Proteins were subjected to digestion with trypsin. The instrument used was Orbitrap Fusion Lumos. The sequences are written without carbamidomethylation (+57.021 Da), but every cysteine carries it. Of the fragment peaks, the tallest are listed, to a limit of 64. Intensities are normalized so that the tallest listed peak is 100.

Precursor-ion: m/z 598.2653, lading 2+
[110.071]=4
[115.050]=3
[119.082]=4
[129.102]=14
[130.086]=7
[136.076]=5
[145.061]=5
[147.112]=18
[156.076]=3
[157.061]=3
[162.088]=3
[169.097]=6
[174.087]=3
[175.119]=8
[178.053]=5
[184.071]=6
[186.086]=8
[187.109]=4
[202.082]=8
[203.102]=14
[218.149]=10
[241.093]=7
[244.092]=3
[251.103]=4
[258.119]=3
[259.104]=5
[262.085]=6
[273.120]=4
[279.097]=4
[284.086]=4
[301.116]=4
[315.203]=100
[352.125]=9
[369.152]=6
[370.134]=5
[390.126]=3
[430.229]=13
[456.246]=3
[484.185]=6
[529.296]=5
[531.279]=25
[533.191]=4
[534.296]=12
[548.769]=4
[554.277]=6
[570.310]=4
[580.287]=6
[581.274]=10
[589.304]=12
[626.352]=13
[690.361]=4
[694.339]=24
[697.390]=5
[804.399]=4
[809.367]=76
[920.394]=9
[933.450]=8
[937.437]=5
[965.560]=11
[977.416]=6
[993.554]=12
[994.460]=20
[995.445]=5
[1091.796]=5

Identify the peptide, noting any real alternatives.
GGSGQDYTDPAK
Match confidence: high

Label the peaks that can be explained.
147.112 [y1 +K]; 218.149 [y2 +A]; 315.203 [y3 +P]; 430.229 [y4 +D]; 531.279 [y5 +T]; 694.339 [y6 +Y]; 809.367 [y7 +D]; 115.050 [b2 +GG]; 202.082 [b3 +S]; 259.104 [b4 +G]; 129.102 [y1-H2O]; 130.086 [y1-NH3]; 920.394 [y8-NH3]; 977.416 [y9-NH3]; 184.071 [b3-H2O]; 241.093 [b4-H2O]; 369.152 [b5-H2O]; 370.134 [b5-NH3]; 174.087 [a3]; 145.061 [internal GS]; 169.097 [internal PA]; 186.086 [internal GQ]; 244.092 [internal QD]; 251.103 [internal DY-CO]; 273.120 [internal SGQ]; 279.097 [internal DY]; 301.116 [internal GQD]; 136.076 [imm Y]

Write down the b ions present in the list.
b2, b3 and b4.

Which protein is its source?
Uncharacterized protein (g.27538, A0A1B6GBY5, Cuerna arida), residues 102 to 113; it is shared, with other genes numbering 3.

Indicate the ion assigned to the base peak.
It is y3 at m/z 315.203: the last 3 residues (PAK), charge 1+.